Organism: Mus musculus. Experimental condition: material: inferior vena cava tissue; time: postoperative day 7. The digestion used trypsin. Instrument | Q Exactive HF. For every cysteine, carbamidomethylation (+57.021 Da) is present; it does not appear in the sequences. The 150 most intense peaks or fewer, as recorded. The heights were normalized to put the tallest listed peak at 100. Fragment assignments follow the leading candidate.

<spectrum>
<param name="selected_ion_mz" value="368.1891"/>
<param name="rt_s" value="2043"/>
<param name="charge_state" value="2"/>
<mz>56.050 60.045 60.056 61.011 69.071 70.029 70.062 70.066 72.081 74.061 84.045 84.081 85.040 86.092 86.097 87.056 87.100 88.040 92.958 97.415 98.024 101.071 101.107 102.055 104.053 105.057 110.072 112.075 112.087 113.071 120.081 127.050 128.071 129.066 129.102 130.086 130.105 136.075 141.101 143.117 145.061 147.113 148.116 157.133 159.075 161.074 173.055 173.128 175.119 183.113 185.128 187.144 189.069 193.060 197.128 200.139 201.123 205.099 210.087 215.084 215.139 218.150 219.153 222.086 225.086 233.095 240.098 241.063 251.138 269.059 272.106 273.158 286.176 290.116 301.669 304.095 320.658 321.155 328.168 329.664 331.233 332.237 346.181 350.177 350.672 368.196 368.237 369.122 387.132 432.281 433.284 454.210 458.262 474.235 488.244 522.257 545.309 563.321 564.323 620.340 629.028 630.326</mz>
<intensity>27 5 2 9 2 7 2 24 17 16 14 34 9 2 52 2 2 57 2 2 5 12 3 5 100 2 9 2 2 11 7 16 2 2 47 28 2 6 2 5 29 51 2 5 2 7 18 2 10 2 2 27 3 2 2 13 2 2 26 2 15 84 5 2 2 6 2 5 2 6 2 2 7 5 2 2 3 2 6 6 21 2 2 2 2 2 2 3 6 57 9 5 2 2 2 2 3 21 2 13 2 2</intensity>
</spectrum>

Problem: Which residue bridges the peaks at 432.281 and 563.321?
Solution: For a gap of 131.040, the match is methionine (M), with residue mass 131.040.

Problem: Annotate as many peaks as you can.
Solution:
ion	m/z
y1	147.113
y2	218.150
y3	331.233
y4	432.281
y5	563.321
y6	620.340
b2	173.055
b3	304.095
y1-H2O	129.102
y1-NH3	130.086
y2-H2O	200.139
y2-NH3	201.123
y5-H2O	545.309
y5-H2O^2+	273.158
y6-H2O^2+	301.669
b4-H2O	387.132
a1	88.040
a2	145.061
IA-CO internal	157.133
GM-CO internal	161.074
IA internal	185.128
TI-CO internal	187.144
GM internal	189.069
TI-H2O internal	197.128
MT-CO internal	205.099
MT-H2O internal	215.084
TI internal	215.139
MT internal	233.095
GMT-H2O internal	272.106
TIA internal	286.176
GMT internal	290.116
MTI-H2O internal	328.168
MTI internal	346.181
imm T	74.061
imm K-NH3	84.081
imm L/I	86.097
imm K	101.107
imm M	104.053
imm L/I isotope	87.100
imm M isotope	105.057
y1-H2O isotope	130.105
y1 isotope	148.116
y2 isotope	219.153
y3 isotope	332.237
y4 isotope	433.284
y5 isotope	564.323

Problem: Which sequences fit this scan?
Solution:
- DGMTIAK - 0.99

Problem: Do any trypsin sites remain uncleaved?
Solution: None were missed.

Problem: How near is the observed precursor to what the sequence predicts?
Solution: Calc. m/z 368.1889, error +0.5 ppm.